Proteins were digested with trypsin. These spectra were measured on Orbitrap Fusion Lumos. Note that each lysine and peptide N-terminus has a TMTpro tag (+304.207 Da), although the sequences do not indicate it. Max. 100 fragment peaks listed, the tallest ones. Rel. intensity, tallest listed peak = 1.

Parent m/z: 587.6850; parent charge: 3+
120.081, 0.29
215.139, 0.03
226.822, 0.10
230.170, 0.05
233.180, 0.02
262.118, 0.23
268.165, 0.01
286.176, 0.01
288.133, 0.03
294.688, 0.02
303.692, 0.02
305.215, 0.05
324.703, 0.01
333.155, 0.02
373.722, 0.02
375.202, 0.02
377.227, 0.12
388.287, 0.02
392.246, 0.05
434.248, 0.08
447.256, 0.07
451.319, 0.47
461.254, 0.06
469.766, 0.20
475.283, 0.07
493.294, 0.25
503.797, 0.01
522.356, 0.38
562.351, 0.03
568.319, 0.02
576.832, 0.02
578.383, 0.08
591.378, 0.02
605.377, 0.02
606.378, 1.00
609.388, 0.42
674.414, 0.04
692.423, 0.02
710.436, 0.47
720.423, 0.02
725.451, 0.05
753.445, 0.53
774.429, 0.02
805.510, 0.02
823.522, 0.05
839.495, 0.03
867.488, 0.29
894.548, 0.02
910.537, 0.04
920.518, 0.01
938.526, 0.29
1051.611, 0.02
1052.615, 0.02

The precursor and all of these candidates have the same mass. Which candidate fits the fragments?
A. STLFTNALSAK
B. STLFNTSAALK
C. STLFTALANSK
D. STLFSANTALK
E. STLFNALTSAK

Result: E, STLFNALTSAK. Number of matched b and y ions: 7 for A, 7 for B, 5 for C, 5 for D and 12 for E.

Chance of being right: 99%
Peak identities: 120.081 is imm. F; 215.139 is internal TL; 262.118 is internal FN; 268.165 is internal ALT-H2O; 286.176 is internal ALT; 305.215 is cleaved tag; 333.155 is internal FNA; 375.202 is internal LFN; 392.246 is b1; 451.319 is y1; 475.283 is b2-H2O; 493.294 is b2; 522.356 is y2; 578.383 is a3; 591.378 is y3-H2O; 606.378 is b3; 609.388 is y3; 692.423 is y4-H2O; 710.436 is y4; 725.451 is a4; 753.445 is b4; 805.510 is y5-H2O; 823.522 is y5; 839.495 is a5; 867.488 is b5; 910.537 is a6; 920.518 is b6-H2O; 938.526 is b6; 1051.611 is b7; 1052.615 is b7 isotope